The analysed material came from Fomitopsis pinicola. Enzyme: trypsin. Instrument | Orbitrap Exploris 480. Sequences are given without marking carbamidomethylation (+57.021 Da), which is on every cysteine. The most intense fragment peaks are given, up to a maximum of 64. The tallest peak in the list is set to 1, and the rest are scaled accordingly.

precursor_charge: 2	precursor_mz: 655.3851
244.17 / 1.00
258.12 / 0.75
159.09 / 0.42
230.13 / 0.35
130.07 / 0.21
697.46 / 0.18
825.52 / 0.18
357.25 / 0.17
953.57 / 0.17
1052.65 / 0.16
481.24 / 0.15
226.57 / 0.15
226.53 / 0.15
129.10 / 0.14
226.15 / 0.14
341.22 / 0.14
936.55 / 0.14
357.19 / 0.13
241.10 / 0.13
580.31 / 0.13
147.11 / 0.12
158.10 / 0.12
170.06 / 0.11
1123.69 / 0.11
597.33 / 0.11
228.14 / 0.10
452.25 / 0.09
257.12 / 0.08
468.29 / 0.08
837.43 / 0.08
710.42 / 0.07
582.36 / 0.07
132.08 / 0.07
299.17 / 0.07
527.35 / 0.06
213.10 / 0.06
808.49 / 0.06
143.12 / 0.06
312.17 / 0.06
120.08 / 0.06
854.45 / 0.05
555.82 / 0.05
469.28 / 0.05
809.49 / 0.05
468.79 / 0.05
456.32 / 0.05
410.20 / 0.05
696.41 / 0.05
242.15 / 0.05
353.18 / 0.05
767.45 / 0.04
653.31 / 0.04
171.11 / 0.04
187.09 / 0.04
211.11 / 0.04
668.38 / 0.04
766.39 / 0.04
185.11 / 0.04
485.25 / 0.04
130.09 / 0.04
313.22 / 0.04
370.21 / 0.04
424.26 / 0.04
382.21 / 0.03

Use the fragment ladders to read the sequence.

Precursor neutral mass is 1308.756 Da (m/z 655.3851, charge state 2+).

y series, read from the C-terminus, starting from water plus a proton (19.018):
y1 147.11: +128.09 = K
y2 244.17: +97.06 = P
y3 357.25: +113.08 = L/I
y4 456.32: +99.07 = V
y5 527.35: +71.03 = A
y7 697.46: +170.11 = a gap that could be A + V, or G + L/I
y8 825.52: +128.06 = Q
y9 953.57: +128.05 = Q
y10 1052.65: +99.08 = V
y11 1123.69: +71.04 = A
MH+ - last y ion: 186.07 = W

We read the b series from the N-terminus, starting from a proton (1.007):
b2 258.12: +257.11 = a gap that could be A + W, or E + Q
b3 357.19: +99.07 = V
b4 485.25: +128.06 = Q
b 854.45: +369.20 = a gap that this step does not resolve

That gives WAVQQ[170.11]AVLPK; these steps do not settle the rest. Mass does not tell L from I, so L stands for either.

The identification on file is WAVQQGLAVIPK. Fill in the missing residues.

170.11: GL, 170.106 by calculation
Whole peptide: calculated 1308.755 Da, measured 1308.756.

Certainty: very strong
Peak identities:
129.10 y1-H2O
130.09 y1-NH3
143.12 AV-CO internal
147.11 y1
159.09 imm W
171.11 AV internal
226.15 y2-H2O
228.14 VQ internal
230.13 a2
242.15 GLA internal
244.17 y2
257.12 QQ internal
258.12 b2
299.17 AVQ internal
341.22 GLAV internal
357.19 b3
357.25 y3
370.21 QGLA internal
456.32 y4
485.25 b4
527.35 y5
653.31 b6-NH3
697.46 y7
766.39 b7-NH3
808.49 y8-NH3
825.52 y8
837.43 b8-NH3
854.45 b8
936.55 y9-NH3
953.57 y9
1052.65 y10
1123.69 y11